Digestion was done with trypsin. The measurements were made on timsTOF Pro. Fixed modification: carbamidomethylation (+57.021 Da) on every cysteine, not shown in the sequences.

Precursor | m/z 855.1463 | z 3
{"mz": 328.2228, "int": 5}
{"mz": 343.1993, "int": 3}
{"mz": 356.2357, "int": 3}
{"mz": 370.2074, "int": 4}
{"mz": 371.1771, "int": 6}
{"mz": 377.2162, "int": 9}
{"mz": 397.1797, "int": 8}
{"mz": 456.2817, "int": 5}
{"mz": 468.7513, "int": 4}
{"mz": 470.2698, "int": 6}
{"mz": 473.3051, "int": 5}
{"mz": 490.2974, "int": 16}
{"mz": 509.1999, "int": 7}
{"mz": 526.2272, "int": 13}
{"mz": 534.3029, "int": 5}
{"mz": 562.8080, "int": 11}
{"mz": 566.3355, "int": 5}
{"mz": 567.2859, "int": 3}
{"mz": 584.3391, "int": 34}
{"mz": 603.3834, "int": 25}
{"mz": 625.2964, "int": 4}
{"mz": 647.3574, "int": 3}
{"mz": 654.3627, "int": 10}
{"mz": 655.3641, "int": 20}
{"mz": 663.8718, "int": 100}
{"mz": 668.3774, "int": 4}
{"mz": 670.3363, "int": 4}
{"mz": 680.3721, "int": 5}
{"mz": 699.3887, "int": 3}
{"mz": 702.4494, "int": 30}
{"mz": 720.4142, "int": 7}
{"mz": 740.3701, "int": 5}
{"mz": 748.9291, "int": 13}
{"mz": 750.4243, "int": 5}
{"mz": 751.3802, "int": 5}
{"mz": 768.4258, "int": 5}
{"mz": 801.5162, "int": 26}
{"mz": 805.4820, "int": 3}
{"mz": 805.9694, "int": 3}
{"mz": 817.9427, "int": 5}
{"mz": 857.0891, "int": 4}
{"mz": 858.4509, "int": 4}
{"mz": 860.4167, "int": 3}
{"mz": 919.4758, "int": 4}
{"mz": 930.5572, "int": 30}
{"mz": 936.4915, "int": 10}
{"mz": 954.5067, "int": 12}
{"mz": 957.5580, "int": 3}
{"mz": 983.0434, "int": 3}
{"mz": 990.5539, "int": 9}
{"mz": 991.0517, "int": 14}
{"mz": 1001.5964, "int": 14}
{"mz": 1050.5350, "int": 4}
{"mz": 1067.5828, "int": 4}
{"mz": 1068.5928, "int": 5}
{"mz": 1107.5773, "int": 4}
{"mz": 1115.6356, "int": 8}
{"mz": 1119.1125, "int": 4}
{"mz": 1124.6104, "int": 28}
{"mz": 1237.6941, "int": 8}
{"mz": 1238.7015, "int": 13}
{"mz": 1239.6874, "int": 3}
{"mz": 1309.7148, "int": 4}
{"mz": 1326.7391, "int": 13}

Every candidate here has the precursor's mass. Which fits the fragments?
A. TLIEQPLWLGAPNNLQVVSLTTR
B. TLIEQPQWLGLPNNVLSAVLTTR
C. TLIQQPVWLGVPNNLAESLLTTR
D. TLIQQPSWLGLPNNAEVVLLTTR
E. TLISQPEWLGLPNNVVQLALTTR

D
Matching the b and y ions to the spectrum gives 3 for A, 3 for B, 7 for C, 21 for D and 5 for E.

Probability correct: 99%
Identified fragments:
377.2162 → y_3 +TTR
490.2974 → y_4 +L
603.3834 → y_5 +L
702.4494 → y_6 +V
801.5162 → y_7 +V
930.5572 → y_8 +E
1001.5964 → y_9 +A
1115.6356 → y_10 +N
1326.7391 → y_12 +PN
663.8718 → y_12(2+)
720.4142 → y_13(2+) +L
748.9291 → y_14(2+) +G
990.5539 → y_18(2+)
328.2228 → b_3 +TLI
456.2817 → b_4 +Q
584.3391 → b_5 +Q
768.4258 → b_7 +PS
954.5067 → b_8 +W
1067.5828 → b_9 +L
1124.6104 → b_10 +G
1237.6941 → b_11 +L
1309.7148 → y_12-NH3
655.3641 → y_12-NH3(2+)
566.3355 → b_5-H2O
750.4243 → b_7-H2O
936.4915 → b_8-H2O
1107.5773 → b_10-NH3
370.2074 → internal IQQ
397.1797 → internal PNNA
526.2272 → internal PNNAE
625.2964 → internal PNNAEV
654.3627 → internal PSWLGL
991.0517 → y_18(2+)+i
1068.5928 → b_9+i